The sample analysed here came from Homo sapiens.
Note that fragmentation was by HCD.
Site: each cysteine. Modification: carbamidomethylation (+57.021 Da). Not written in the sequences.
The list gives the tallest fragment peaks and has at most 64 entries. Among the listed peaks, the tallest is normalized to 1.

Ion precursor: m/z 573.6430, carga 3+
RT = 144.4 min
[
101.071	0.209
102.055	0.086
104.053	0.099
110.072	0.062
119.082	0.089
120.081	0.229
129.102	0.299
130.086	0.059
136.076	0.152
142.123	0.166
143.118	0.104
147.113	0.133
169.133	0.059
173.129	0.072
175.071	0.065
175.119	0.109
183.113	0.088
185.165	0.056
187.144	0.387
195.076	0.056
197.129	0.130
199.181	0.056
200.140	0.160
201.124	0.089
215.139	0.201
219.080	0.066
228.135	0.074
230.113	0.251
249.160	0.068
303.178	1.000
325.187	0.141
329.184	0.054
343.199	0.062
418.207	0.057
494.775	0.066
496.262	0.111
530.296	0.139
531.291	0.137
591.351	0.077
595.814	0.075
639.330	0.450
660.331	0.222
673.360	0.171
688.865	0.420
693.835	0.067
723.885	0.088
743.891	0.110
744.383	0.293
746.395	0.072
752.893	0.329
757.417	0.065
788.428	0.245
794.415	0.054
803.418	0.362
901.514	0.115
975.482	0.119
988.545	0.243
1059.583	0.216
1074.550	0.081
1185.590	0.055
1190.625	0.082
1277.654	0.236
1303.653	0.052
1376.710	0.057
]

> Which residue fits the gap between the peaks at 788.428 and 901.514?
A gap of 113.086 fits leucine or isoleucine (L/I), residue mass 113.084.

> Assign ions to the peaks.
y1 +R: 175.119
y2 +Q: 303.178
y3 +D: 418.207
y4 +L: 531.291
y6 +KE: 788.428
y7 +L: 901.514
y8 +S: 988.545
y8++: 494.775
y10 +MA: 1190.625
y10++: 595.814
y11 +S: 1277.654
y11++: 639.330
y12 +V: 1376.710
y12++: 688.865
y13++ +Q: 752.893
y14++ +T: 803.418
b2 +IT: 215.139
b3 +Q: 343.199
b10: 1059.583
b10++: 530.296
y13-H2O++: 743.891
y13-NH3++: 744.383
y14-H2O++: 794.415
b2-H2O: 197.129
b3-H2O: 325.187
a2: 187.144
int(SL-CO): 173.129
int(SL-H2O): 183.113
int(QV-CO): 200.140
int(SL): 201.124
int(SM): 219.080
int(QV): 228.135
int(TQ): 230.113
int(TQV): 329.184
imm(Q): 101.071
imm(E): 102.055
imm(M): 104.053

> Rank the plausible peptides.
ITQVSMASLKELDQR (99%)

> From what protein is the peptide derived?
Exocyst complex component 2 (EXOC2, Q96KP1), residues 744 to 758.

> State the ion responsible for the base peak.
That's y2 at m/z 303.178, in other words the last 2 residues (QR), charge 1+.

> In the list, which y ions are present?
y1, y2, y3, y4, y6, y7, y8, y10, y11, y12, y13 and y14.

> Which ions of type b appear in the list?
b2, b3 and b10.